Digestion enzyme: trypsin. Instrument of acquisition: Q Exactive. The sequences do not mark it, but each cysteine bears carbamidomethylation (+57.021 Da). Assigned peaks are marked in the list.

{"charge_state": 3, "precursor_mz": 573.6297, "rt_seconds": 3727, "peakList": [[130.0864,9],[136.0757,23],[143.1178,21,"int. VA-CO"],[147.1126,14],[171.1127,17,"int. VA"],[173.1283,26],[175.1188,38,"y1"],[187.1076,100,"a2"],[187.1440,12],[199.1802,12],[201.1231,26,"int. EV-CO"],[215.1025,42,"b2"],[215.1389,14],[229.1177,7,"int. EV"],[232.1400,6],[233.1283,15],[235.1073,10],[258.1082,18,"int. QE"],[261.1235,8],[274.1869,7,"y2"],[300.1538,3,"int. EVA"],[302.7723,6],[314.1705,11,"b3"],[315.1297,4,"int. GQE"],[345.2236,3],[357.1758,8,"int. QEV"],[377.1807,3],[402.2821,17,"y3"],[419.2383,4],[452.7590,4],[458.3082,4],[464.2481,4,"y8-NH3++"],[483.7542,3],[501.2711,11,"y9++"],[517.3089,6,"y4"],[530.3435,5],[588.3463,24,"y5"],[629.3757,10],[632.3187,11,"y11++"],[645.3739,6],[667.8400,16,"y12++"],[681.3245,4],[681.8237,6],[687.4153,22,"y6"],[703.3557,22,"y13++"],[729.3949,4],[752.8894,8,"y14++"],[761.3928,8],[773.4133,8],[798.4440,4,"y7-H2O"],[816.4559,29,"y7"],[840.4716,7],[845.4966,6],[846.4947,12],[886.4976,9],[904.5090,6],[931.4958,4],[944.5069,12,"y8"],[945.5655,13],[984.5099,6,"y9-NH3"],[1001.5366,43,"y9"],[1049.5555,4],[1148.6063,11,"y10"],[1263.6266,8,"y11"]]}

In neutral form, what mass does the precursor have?
Mass (neutral) 1717.867 Da, computed as (m/z − 1.00728) × 3.

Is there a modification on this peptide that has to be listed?
No modification to report.

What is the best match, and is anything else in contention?
1) DVVAADFGQEVADKVR (firm)

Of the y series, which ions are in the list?
y1, y2, y3, y4, y5, y6, y7, y8, y9, y10, y11, y12, y13 and y14.

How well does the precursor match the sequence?
Theory gives m/z 573.6284; the error is then +2.2 ppm.

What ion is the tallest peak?
The peak at m/z 187.1076 is assigned to a2, which represents the first 2 residues (DV), charge 1+, minus CO.

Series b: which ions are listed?
b2 and b3.